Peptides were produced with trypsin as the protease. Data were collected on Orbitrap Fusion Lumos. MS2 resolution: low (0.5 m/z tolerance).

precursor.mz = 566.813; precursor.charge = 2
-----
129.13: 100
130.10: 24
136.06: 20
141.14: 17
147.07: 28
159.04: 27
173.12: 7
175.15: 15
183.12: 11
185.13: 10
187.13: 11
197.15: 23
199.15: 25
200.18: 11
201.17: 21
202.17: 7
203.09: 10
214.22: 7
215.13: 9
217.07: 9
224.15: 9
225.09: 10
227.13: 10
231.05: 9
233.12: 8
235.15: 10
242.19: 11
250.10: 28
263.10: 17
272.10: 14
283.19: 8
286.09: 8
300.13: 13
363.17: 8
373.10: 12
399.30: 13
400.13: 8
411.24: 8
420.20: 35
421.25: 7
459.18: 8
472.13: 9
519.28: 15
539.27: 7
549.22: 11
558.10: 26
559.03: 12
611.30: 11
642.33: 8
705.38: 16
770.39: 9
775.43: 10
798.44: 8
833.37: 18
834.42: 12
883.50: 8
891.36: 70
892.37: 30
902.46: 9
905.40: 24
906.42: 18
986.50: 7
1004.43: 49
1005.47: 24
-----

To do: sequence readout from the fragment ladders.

Precursor: m/z 566.813; charge: 2+; neutral mass: 1131.611 Da.

We read the y series from the C-terminus, starting from water plus a proton (19.018):
y1 147.07: +128.05 = K/Q
y2 250.10: +103.03 = C
y3 363.17: +113.07 = L/I
y4 420.20: +57.03 = G
y5 519.28: +99.08 = V
y6 705.38: +186.10 = W
y7 834.42: +129.04 = E
y8 891.36: +56.94 = G
y9 1004.43: +113.07 = L/I
What is left from the last y ion to MH+: 128.19 = K/Q

The b ladder begins at 1.007 (a proton) and is read from the N-terminus:
b2 242.19: +241.18 = a gap that may be K/Q + L/I (this step gives no order)
b? 770.39: +528.20 = an open gap
b? 883.50: +113.11 = L/I
Delta (MH+ - H2O - last b): 231.11 = a gap that may be A + C(+57.02) (this step gives no order)

The matching sequence is KLGEWVGLCK, which has a calculated mass of 1131.611 Da. Telling L from I or K from Q takes more than these masses.

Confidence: confident
Fragment annotation: 129.13 [y1-H2O]; 147.07 [y1]; 159.04 [imm. W]; 214.22 [a2]; 224.15 [b2-H2O]; 225.09 [b2-NH3]; 242.19 [b2]; 250.10 [y2]; 363.17 [y3]; 411.24 [b4-NH3]; 420.20 [y4]; 421.25 [y4 iso1]; 519.28 [y5]; 705.38 [y6]; 770.39 [b7]; 834.42 [y7]; 883.50 [b8]; 891.36 [y8]; 892.37 [y8 iso1]; 1004.43 [y9]; 1005.47 [y9 iso1]